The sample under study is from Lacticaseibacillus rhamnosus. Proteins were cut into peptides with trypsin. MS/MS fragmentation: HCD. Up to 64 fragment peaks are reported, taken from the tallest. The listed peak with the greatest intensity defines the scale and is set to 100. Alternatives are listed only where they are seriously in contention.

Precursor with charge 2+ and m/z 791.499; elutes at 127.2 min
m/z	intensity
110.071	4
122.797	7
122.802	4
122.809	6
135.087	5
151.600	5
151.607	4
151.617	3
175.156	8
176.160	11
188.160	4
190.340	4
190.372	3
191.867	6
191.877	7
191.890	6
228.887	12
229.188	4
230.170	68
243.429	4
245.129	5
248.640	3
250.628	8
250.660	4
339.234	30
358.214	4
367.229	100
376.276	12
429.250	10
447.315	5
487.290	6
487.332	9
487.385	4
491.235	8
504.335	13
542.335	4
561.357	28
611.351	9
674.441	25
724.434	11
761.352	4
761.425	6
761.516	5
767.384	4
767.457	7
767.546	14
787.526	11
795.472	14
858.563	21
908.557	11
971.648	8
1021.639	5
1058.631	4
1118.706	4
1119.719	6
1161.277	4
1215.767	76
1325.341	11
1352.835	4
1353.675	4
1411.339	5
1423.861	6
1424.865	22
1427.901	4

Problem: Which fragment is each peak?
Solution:
110.071  imm H
230.170  cleaved tag
245.129  internal-PF
339.234  a1
358.214  internal-PFI
367.229  b1
376.276  y1
429.250  internal-PFIA
447.315  y2
504.335  y3
542.335  internal-PFIAI
561.357  y4
611.351  b3
674.441  y5
724.434  b4
787.526  y6
795.472  b5
858.563  y7
908.557  b6
971.648  y8
1021.639  b7
1118.706  y9
1215.767  y10

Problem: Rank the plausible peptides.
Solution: {"[+229.1629]-HPFIAILGGAK[+229.1629]": "near certain"}

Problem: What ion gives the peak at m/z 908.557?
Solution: m/z: 908.557 | Ion: b6 | Description: the first 6 residues (HPFIAI), charge 1+

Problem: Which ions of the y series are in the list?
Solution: y1, y2, y3, y4, y5, y6, y7, y8, y9 and y10.